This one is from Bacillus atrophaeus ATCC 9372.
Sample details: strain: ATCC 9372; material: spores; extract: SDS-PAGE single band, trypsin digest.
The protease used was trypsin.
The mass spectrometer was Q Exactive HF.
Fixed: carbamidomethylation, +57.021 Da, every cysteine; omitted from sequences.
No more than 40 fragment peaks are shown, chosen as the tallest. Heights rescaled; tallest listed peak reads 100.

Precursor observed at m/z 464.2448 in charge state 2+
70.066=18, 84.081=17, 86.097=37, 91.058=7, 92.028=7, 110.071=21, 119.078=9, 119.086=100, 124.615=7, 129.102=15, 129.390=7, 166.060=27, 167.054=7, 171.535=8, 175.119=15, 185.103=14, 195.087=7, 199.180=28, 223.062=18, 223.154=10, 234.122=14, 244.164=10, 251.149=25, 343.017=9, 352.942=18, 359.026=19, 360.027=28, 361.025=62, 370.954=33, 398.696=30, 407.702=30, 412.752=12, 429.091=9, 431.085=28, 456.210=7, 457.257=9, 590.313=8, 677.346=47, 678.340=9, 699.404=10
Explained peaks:
* 175.12 = y1
* 590.31 = y6
* 677.35 = y7
* 407.70 = y8²⁺
* 251.15 = b2
* 398.70 = y8-H2O²⁺
* 678.34 = b7-H2O
* 223.15 = a2
* 86.10 = immonium L/I
* 110.07 = immonium H
Ranking:
1. IHSGMVAGR, probability 99%
PTMs: none
Calculated monoisotopic mass: 926.4756 Da
Backbone bonds with an ion: 4 of 8
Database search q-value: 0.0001
Source protein: PadC (BATR1942_13925, A0ABN3ZHA9)
Position in protein: 41-49
Species: Bacillus atrophaeus
Residues the ladder does not order: G4-G8